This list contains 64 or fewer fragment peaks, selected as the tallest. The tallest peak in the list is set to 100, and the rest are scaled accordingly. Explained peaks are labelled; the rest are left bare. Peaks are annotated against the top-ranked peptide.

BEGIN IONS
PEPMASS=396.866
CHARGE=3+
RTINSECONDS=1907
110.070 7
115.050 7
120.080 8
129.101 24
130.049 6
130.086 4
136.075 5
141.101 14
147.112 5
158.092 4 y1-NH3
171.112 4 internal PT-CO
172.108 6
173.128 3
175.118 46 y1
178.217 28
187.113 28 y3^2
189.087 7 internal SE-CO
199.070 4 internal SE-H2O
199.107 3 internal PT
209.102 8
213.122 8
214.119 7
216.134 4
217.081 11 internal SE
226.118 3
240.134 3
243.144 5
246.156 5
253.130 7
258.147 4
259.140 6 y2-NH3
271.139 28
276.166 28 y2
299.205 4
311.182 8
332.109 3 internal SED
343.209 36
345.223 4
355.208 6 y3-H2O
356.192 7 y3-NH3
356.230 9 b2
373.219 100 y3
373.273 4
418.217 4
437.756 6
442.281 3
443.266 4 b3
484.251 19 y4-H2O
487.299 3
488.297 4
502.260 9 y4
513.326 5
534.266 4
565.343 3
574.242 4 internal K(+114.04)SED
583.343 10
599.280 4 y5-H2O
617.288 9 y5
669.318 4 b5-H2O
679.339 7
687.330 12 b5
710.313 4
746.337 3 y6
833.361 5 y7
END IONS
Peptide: LK(+114.04)SEDEPTR
P(correct): 98%
Modified residues: a diglycine remnant of ubiquitin on K2 | Formula: C48H81N15O20 | Calculated mass: 1187.5782 Da | Explained intensity: 52% | Neutral mass: 1187.576 Da | Stretches of unproven order: L1-K2

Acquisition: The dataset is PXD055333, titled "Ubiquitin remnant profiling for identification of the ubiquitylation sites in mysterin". Species sampled: Homo sapiens. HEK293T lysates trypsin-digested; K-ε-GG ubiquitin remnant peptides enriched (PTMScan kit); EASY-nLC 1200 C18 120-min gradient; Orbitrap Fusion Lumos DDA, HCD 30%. Conditions of this sample: strain: HEK293T; material: cells; genotype: mysterin RING finger mutant (H4014N) overexpression; extract: K-ε-GG ubiquitin remnant peptide enrichment. For digestion, trypsin was used. Tandem mass spectra were obtained on Orbitrap Fusion Lumos by means of HCD fragmentation.